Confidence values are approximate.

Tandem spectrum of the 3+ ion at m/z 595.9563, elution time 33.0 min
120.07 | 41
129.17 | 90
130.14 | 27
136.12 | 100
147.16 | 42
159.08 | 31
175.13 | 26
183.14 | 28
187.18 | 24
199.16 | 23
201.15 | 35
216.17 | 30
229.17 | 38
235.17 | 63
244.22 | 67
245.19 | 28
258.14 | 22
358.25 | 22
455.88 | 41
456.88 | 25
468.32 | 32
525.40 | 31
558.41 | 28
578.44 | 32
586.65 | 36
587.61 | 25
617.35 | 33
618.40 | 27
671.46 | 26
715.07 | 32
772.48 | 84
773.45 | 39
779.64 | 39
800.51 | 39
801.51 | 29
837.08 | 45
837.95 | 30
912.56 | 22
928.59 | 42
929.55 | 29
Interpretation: LDEYDYSKPLEGQTK - strong
Modifications: none
Explained intensity: 39%
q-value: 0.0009
Protein: Succinate dehydrogenase [ubiquinone] flavoprotein subunit, mitochondrial (A0A913WVK5)
Location: 601-615
Organism: Exaiptasia diaphana
Interpreted peaks:
  129.17 y1-H2O+
  136.12 imm. Y
  147.16 y1+
  201.15 a2+
  229.17 b2+
  358.25 b3+
  558.41 y14+++
  715.07 y12++
  772.48 y7+
  773.45 y7+ isotope
  779.64 y13++
  837.08 y14++

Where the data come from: Sample source (organism): Exaiptasia diaphana. Experimental condition: material: host tissue fraction (symbionts removed). The digesting enzyme was trypsin. The peptide ions were fragmented by HCD; the mass spectrometer was Orbitrap Fusion Lumos. Fragment m/z values are accurate only to about 0.5.